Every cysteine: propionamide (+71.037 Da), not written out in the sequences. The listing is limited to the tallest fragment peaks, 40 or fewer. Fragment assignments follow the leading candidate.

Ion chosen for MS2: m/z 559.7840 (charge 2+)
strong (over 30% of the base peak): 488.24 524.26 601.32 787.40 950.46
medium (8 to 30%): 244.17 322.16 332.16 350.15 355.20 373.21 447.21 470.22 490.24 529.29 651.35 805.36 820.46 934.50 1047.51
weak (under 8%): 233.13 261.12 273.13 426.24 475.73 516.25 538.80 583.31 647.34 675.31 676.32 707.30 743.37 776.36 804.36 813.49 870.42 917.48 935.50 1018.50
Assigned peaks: internal PY-CO 233.13; y2 244.17; internal PY 261.12; internal YW-CO 322.16; b3 332.16; internal YW 350.15; y3-H2O 355.20; y3 373.21; internal PYW 447.21; y4-H2O 470.22; y7²⁺ 475.73; y4 488.24; y8²⁺ 524.26; y5-H2O 583.31; y5 601.32; internal PYWLD 675.31; y6 787.40; internal PYWLDE 804.36; y7 950.46; y8 1047.51
Hits:
1. APYWLDEPK - 0.99
PTMs: none
Calculated mass: 1117.5444 Da
Precursor mass error: +8.1 ppm
Matched intensity: 74%
Backbone bonds with an ion: 7 of 8
Source protein: Neurofascin (NFASC, O94856)
Taxon: Homo sapiens
Cleavage: one end was not made by the enzyme

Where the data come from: Sample from Homo sapiens. Proteins were digested with trypsin. The peptides were measured on timsTOF Pro.